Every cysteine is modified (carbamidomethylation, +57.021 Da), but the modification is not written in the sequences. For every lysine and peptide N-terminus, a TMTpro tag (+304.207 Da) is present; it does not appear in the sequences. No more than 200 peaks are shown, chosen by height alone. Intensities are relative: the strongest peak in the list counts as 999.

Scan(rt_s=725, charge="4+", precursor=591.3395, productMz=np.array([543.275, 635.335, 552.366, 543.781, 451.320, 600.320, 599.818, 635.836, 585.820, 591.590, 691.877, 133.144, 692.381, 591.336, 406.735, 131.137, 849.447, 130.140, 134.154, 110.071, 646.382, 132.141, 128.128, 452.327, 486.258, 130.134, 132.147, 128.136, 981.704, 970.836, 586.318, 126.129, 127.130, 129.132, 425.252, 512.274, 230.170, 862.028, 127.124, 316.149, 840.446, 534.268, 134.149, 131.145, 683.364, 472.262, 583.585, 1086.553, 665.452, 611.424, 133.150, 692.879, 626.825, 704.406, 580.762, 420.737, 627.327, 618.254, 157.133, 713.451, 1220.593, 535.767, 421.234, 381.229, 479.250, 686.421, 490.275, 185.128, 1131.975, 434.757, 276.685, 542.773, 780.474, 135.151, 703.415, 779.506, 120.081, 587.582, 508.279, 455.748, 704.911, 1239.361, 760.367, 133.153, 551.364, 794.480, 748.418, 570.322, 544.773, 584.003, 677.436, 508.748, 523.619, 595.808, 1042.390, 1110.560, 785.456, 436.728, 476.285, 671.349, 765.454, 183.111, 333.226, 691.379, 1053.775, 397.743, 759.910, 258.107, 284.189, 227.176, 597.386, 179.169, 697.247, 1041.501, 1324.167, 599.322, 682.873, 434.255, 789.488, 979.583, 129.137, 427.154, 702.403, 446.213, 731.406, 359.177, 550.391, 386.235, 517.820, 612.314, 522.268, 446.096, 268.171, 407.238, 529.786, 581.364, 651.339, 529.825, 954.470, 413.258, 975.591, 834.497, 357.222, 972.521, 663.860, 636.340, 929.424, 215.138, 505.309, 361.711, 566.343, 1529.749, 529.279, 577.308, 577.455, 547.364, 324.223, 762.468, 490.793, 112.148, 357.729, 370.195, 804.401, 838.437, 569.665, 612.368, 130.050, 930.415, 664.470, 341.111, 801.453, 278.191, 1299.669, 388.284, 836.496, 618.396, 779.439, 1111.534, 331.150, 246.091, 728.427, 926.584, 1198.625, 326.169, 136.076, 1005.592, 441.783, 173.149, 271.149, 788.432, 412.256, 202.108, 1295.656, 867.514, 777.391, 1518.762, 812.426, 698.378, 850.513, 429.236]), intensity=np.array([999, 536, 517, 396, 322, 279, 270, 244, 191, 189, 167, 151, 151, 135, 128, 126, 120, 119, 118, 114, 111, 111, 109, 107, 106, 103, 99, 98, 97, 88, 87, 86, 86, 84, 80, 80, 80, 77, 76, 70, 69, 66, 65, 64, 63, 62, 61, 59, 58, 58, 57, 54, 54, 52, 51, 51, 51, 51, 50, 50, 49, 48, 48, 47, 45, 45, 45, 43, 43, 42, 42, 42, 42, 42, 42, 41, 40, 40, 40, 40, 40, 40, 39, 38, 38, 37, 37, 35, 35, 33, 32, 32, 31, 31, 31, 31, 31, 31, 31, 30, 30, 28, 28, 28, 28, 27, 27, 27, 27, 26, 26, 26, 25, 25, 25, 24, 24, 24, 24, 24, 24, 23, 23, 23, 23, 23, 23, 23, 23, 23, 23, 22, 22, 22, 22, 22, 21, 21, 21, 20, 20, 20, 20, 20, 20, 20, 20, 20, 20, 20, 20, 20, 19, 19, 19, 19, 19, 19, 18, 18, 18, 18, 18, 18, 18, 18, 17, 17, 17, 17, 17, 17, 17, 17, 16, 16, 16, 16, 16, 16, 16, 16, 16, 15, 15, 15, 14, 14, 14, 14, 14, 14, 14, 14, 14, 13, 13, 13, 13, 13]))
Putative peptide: NGGLGHMNIALLSDLTK (confident, 99%)
Mods: only the fixed ones
Calculated mass: 2361.3335 Da
Error: -2.0 ppm
Share of listed intensity explained: 65%
Bonds covered: 14 of 16
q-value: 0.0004
Protein: Thioredoxin-dependent peroxide reductase, mitochondrial (PRDX3, P30048)
Protein positions: 150-166
Peaks accounted for:
110.071 imm H
126.129 reporter
127.124 reporter
127.130 reporter
128.128 reporter
128.136 reporter
129.132 reporter
129.137 reporter
130.134 reporter
130.140 reporter
131.137 reporter
131.145 reporter
132.141 reporter
132.147 reporter
133.144 reporter
133.150 reporter
133.153 reporter
134.149 reporter
134.154 reporter
135.151 reporter
157.133 int(IA-CO)
185.128 int(IA)
215.138 int(LT)
227.176 int(LL)
246.091 int(MN)
268.171 y2-NH3²⁺
276.685 y2²⁺
316.149 int(LSD)
324.223 y3-H2O²⁺
333.226 y3²⁺
412.256 int(NIAL)
420.737 b6²⁺
425.252 y5-H2O²⁺
429.236 int(LLSD)
434.255 y5²⁺
451.320 y1
452.327 y1+i
476.285 b2
486.258 b7²⁺
490.793 y6²⁺
505.309 a3
534.268 b8-H2O²⁺
543.275 b8²⁺
543.781 b8²⁺+i
552.366 y2
591.336 p⁴⁺
591.590 p⁴⁺+i
599.818 b9²⁺
600.320 b9²⁺+i
626.825 b10-NH3²⁺
627.327 b10-NH3²⁺+i
635.335 b10²⁺
635.836 b10²⁺+i
636.340 b10²⁺+2i
646.382 b4
665.452 y3
682.873 b11-H2O²⁺
683.364 b11-NH3²⁺
691.877 b11²⁺
692.381 b11²⁺+i
692.879 b11²⁺+2i
703.415 b5
748.418 b12²⁺
762.468 y4-H2O
780.474 y4
840.446 b14-H2O²⁺
849.447 b14²⁺
867.514 y5
954.470 b7-NH3
1198.625 b9

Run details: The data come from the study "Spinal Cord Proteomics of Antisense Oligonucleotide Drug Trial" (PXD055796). Taxon: Homo sapiens. The proteins underwent trypsin digestion. MS instrument: Orbitrap Astral | fragmentation: HCD.